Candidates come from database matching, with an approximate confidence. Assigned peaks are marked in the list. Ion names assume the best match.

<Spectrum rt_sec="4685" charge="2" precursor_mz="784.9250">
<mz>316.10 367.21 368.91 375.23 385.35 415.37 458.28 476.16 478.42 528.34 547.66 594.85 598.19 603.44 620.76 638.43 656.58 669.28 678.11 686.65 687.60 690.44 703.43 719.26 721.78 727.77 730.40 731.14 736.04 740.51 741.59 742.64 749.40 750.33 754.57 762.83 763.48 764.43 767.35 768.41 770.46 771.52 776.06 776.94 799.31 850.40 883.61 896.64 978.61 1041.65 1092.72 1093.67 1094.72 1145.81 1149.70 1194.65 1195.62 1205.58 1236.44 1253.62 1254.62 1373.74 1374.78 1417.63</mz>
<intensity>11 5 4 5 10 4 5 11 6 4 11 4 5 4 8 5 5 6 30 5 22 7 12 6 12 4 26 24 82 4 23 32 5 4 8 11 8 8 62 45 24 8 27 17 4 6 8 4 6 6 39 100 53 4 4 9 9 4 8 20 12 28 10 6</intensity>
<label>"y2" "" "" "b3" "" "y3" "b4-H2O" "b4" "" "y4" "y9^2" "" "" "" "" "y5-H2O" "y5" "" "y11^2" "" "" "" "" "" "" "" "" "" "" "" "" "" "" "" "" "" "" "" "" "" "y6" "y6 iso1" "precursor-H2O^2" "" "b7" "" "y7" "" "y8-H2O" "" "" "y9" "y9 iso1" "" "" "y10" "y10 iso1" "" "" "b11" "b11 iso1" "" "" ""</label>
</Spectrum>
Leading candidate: VDC[+57.0215]TPLLNQLVYK[+6.0201] (prob. 0.99)
Molecular formula: C64[13C]6H115N17O21S
Calculated monoisotopic mass: 1567.8375 Da
Bond coverage: 9 of 12
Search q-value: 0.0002
From protein: N-acetylated-alpha-linked acidic dipeptidase 2 (Naalad2, Q9CZR2)
Residues: 454-466
Species: Mus musculus

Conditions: The sample material stems from Mus musculus. Recorded for this sample: strain: TtT/GF; material: cultured cells; silac mix: vehicle (light) and TGFβ (heavy); fraction: fraction 7. The protease here was trypsin. Recorded on LTQ Orbitrap. Fragment masses are of low resolution, good to about 0.5 m/z.